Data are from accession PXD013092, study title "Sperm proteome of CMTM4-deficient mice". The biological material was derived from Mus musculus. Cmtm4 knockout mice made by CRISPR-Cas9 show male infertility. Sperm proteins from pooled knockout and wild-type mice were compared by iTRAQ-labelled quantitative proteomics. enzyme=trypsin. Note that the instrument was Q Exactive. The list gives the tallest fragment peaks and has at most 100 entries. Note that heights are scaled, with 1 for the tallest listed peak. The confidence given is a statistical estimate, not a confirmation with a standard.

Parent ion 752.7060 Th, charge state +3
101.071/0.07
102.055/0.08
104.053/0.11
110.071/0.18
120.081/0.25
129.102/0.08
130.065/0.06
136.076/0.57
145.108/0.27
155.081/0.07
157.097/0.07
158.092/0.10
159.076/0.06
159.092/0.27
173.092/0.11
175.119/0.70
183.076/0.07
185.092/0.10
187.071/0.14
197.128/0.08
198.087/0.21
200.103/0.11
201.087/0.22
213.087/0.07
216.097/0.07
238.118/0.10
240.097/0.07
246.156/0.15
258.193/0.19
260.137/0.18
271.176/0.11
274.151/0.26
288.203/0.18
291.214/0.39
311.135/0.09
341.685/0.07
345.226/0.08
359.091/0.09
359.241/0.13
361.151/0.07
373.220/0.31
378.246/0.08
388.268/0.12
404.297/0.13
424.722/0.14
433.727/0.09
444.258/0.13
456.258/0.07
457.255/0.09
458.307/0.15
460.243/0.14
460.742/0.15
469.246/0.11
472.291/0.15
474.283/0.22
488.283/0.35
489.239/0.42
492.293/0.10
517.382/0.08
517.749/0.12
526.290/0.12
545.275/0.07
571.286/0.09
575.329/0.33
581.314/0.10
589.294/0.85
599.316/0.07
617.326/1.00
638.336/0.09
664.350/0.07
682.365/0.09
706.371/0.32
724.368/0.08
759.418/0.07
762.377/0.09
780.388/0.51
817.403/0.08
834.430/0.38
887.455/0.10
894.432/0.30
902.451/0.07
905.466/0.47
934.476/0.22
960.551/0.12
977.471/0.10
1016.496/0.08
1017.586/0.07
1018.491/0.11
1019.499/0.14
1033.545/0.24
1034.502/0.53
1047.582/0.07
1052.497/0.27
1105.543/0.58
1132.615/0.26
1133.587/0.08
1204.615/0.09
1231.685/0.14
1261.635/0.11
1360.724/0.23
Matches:
1. [+144.1021]-LTEEYNTGVAEAQMTWLR: confident, 99%
Modified residues: an iTRAQ 4-plex tag on the N-terminus | Formula: C96[13C]3H154N25[15N]O32S | Calculated mass: 2255.1014 Da | Mass error: -2.3 ppm | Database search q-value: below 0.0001 | Taxon: Mus musculus | Residues the ladder does not order: none
Marked peaks: 101.07: imm Q, 102.06: imm E, 104.05: imm M, 129.10: int. GV-CO, 136.08: imm Y, 145.11: whole tag, 157.10: int. GV, 158.09: y1-NH3, 159.08: int. TG, 159.09: imm W, 173.09: int. AE-CO, 175.12: y1, 183.08: int. AE-H2O, 198.09: int. NT-H2O, 200.10: int. AQ, 201.09: int. AE, 216.10: int. NT, 258.19: b1, 271.18: y2-NH3, 288.20: y2, 359.24: b2, 361.15: int. QMT, 457.26: y3-NH3, 474.28: y3, 488.28: b3, 575.33: y4, 599.32: b4-H2O, 617.33: b4, 706.37: y5, 762.38: b5-H2O, 780.39: b5, 817.40: y6-NH3, 834.43: y6, 887.46: y7-H2O, 894.43: b6, 905.47: y7, 977.47: b7-H2O, 1016.50: y8-H2O, 1034.50: y8, 1052.50: b8, 1105.54: y9, 1204.62: y10, 1261.64: y11